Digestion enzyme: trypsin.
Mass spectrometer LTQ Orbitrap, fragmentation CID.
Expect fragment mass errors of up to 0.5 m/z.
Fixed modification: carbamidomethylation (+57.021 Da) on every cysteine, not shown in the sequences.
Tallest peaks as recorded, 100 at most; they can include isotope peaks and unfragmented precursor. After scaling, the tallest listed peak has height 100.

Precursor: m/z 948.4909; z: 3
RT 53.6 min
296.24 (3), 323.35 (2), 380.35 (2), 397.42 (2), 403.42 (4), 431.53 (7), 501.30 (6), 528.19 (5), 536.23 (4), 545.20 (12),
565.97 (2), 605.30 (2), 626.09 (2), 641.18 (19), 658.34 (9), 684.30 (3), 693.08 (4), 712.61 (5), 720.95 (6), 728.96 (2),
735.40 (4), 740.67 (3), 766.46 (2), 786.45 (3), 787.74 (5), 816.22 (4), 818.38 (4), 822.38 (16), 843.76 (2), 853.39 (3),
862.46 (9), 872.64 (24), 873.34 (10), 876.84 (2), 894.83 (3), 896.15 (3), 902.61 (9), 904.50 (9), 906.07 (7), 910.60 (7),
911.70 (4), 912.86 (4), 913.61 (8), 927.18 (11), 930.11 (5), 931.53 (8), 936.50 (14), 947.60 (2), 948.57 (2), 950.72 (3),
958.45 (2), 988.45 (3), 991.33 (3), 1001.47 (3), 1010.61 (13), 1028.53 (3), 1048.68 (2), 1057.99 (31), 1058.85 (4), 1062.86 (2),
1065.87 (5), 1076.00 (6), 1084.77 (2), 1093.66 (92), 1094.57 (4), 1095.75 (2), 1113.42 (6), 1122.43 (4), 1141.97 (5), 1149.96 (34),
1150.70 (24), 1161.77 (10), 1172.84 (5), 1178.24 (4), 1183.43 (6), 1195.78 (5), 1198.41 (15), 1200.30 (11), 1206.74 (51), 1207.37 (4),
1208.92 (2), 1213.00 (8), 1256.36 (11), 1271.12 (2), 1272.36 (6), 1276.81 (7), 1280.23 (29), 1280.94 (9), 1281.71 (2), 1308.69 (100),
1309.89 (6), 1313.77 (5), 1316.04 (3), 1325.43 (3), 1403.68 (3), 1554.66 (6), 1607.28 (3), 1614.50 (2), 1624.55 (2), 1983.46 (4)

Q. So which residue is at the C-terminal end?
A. R = arginine.

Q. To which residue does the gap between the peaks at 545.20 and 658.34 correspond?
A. gap=113.14; residue=leucine or isoleucine (L/I); residue mass=113.08

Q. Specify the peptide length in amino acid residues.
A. Peptide length = 26 residues.

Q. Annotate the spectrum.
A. [(904.50, "y8"), (822.38, "y15(2+)"), (1057.99, "y19(2+)"), (1093.66, "y20(2+)"), (1149.96, "y21(2+)"), (1206.74, "y22(2+)"), (1280.23, "y23(2+)"), (1308.69, "y24(2+)"), (545.20, "b5"), (658.34, "b6"), (958.45, "b9"), (1200.30, "b11"), (1198.41, "y22-NH3(2+)"), (528.19, "b5-NH3"), (641.18, "b6-NH3"), (1183.43, "b11-NH3")]

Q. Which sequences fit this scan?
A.
1. NIGM(ox)ILADNELAANLEKIDLDAVESR, 99%

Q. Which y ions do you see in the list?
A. y8, y15, y19, y20, y21, y22, y23 and y24.

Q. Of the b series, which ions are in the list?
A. b5, b6, b9 and b11.

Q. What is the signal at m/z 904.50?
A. m/z 904.50, ion y8, the last 8 residues (DLDAVESR), charge 1+.

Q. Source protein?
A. Glycosyl transferase family 2 (C8U37_102137, A0A2T5IQD4), residues 291 to 316.